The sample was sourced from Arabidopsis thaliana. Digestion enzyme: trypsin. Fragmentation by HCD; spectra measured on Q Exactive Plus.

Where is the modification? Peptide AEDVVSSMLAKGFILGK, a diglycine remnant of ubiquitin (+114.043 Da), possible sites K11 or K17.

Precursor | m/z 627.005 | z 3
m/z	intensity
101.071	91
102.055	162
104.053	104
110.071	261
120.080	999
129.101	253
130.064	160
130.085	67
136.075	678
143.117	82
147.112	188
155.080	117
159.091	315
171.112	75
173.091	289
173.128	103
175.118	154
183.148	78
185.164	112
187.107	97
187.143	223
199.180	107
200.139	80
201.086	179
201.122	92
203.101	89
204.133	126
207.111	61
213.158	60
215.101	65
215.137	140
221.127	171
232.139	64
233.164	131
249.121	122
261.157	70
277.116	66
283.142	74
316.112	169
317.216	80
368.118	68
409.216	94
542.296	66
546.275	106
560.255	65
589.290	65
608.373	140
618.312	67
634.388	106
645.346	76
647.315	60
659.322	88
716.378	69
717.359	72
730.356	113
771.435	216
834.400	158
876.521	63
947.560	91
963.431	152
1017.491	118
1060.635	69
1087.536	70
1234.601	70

It sits on K11: AEDVVSSMLAK[+114.0429]GFILGK. Fits K11, not K17: y1 at 147.112, y2 at 204.133 and y6 at 634.388.

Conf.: high, 99%
Peak identities: 147.112 is y1, 204.133 is y2, 317.216 is y3, 634.388 is y6, 876.521 is y7, 947.560 is y8, 1060.635 is y9, 201.086 is b2, 316.112 is b3, 129.101 is y1-H2O, 130.085 is y1-NH3, 187.107 is y2-NH3, 173.091 is a2, 102.055 is immonium E, 104.053 is immonium M, 120.080 is immonium F